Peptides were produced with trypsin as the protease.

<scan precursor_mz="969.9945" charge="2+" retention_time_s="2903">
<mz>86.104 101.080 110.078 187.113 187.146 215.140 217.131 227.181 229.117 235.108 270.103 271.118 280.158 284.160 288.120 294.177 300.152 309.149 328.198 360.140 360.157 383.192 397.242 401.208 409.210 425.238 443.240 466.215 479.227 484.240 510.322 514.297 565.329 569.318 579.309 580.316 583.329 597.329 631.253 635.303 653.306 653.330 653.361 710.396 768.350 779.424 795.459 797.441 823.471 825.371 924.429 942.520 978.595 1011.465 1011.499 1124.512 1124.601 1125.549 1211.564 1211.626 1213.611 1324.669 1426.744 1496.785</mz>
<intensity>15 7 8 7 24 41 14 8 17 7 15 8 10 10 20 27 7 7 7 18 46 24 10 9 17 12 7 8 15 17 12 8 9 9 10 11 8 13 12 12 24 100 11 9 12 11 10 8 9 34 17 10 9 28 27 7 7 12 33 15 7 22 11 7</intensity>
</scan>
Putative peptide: TLIDATLSLSVGDPFDFK
Probability correct: 99%
PTMs: none
Chemical formula: C89H139N19O29
Precursor error: -12.5 ppm
Matched intensity: 46%
Cleavages seen: 12 of 17
Measured neutral mass: 1937.974 Da
Stretches of unproven order: T1-L2, I3-D4, S8-L9, P14-F15, F17-K18
Identified fragments:
- 294.177: y2
- 409.210: y3
- 653.330: y5
- 768.350: y6
- 825.371: y7
- 924.429: y8
- 1011.465: y9
- 1211.564: y11
- 1324.669: y12
- 1496.785: y14
- 215.140: b2
- 443.240: b4
- 514.297: b5
- 635.303: y5-H2O
- 425.238: b4-H2O
- 597.329: b6-H2O
- 710.396: b7-H2O
- 797.441: b8-H2O
- 187.146: a2
- 288.120: int(DAT)
- 300.152: int(IDA)